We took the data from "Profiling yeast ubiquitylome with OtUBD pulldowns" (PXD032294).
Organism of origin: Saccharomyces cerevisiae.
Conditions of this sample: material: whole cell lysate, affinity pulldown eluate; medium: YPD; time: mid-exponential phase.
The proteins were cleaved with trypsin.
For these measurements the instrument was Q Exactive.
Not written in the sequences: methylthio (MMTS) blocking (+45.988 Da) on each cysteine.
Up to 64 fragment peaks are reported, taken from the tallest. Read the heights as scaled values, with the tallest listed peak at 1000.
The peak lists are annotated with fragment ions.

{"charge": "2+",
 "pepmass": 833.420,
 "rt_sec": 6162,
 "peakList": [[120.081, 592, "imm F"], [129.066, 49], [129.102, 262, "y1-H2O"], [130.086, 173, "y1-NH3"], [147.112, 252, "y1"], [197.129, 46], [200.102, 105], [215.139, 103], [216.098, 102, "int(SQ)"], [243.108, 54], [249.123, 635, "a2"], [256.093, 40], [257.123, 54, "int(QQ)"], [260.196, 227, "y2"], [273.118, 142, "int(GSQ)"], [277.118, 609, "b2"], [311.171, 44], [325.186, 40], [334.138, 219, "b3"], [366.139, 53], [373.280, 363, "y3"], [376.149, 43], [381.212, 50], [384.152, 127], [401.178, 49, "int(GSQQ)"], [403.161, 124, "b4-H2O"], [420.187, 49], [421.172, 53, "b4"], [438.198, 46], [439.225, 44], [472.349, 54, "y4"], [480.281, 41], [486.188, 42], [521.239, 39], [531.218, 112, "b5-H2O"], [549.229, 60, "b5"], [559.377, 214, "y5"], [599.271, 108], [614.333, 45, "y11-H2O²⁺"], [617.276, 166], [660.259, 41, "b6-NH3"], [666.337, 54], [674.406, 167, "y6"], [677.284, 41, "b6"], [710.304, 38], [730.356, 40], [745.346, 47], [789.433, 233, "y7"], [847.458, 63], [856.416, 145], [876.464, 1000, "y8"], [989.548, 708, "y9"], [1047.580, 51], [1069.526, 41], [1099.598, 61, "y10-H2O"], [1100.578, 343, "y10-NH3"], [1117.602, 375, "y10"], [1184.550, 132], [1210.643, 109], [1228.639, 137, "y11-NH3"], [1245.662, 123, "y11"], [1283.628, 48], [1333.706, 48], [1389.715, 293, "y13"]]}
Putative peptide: FEGSQQLSDDSVLLK
How sure: firm, 99%
Alternatives: none close
PTMs: none
Chemical formula: C72H116N18O27
Matched intensity: 79%
Backbone bonds with an ion: 13 of 14
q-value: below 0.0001
Species: Saccharomyces cerevisiae
Observed mass: 1664.825 Da
Order not fixed by the main ion series: F1-E2